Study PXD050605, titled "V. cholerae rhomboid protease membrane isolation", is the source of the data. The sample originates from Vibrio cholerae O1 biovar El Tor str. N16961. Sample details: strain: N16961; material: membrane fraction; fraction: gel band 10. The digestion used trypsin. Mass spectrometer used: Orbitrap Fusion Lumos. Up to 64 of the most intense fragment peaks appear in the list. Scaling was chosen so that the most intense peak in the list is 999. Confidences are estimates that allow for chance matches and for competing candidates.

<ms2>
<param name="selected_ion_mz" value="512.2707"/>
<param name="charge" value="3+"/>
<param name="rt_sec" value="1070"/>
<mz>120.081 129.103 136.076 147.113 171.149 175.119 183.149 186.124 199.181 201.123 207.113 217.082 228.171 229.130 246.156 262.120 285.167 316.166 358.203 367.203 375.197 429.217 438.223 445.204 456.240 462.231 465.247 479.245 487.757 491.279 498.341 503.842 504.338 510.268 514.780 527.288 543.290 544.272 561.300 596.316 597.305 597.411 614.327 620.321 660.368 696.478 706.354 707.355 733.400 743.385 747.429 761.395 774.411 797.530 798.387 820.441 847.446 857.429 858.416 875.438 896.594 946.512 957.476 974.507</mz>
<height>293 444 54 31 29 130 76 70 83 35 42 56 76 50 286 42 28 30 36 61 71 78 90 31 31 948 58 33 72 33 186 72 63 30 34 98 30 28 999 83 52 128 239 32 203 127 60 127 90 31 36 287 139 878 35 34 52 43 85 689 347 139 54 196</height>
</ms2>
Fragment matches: y1 (175.119) | y2 (246.156) | y3 (375.197) | y4 (462.231) | y5 (561.300) | y6 (660.368) | y7 (774.411) | b2 (285.167) | b5 (614.327) | b6 (761.395) | b7 (875.438) | b7(2+) (438.223) | b8 (974.507) | b8(2+) (487.757) | y2-NH3 (229.130) | y4-NH3 (445.204) | y5-H2O (543.290) | y5-NH3 (544.272) | b4-NH3 (510.268) | b5-H2O (596.316) | b5-NH3 (597.305) | b6-H2O (743.385) | b7-H2O (857.429) | b7-NH3 (858.416) | b7-H2O(2+) (429.217) | b8-NH3 (957.476) | b8-NH3(2+) (479.245) | a6 (733.400) | a7 (847.446) | a8 (946.512) | ES internal (217.082) | FN internal (262.120) | immonium F (120.081)
Putative peptide: QRIESFNVVSEAR
Posterior probability: 99%
Modifications: none; Formula: C65H107N21O22; Error: +0.2 ppm; Share of listed intensity explained: 62%; Protein match: ATP synthase subunit alpha (atpA, Q9KNH3); Protein positions: 14-26; Precursor neutral mass: 1533.790 Da
Likely also present: KVTVVPILR (2+), giving b2 (228.171) | y4 (498.341) | y5 (597.411) | y6 (696.478) | y7 (797.530) | y8 (896.594)